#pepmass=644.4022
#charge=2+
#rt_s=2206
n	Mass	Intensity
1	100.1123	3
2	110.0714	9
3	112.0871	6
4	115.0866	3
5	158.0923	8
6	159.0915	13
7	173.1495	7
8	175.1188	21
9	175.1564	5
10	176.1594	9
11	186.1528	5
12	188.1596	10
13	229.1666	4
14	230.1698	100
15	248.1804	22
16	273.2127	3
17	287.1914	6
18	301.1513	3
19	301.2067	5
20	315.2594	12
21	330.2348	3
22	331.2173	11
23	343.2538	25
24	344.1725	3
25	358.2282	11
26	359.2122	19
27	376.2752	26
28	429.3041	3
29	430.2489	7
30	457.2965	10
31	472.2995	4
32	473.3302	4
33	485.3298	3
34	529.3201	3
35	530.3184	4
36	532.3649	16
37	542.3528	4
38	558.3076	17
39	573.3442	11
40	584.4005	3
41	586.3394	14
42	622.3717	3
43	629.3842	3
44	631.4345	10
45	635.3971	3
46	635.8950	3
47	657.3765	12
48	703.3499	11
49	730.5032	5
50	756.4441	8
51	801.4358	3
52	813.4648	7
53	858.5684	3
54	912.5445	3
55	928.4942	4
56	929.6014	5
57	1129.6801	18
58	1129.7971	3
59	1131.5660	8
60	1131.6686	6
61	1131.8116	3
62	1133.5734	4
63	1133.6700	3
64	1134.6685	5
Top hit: (tmt)-EAQVVGVK(tmt)
Assignment confidence: secure, 99%
Modifications: a TMT 6/10/11-plex tag on the N-terminus and a TMT 6/10/11-plex tag on K8; Elemental formula: C52[13C]8H104N12[15N]2O16; Calculated monoisotopic mass: 1286.7964 Da; Mass error: -5.1 ppm; Share of listed intensity explained: 44%; Cleavages seen: 7 of 7; Protein: Medium-chain acyl-CoA ligase ACSF2, mitochondrial (ACSF2, I3KP51); Protein positions: 530-537; Species: Oreochromis niloticus; Precursor neutral mass: 1286.790 Da
Annotated peaks:
ion	m/z
y1	376.2752
y3	532.3649
y4	631.4345
y5	730.5032
y7	929.6014
b1	359.2122
b2	430.2489
b3	558.3076
b4	657.3765
b5	756.4441
b6	813.4648
a1	331.2173
a3	530.3184
a4	629.3842
prec-H2O(2+)	635.3971
prec-NH3(2+)	635.8950
cleaved tag	230.1698

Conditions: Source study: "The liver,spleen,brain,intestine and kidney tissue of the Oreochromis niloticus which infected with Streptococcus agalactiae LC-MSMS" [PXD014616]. The sample was obtained from Oreochromis niloticus niloticus. Sample conditions: fraction: 10. Proteins were proteolysed with trypsin. Spectra were acquired by HCD fragmentation; the instrument was Q Exactive.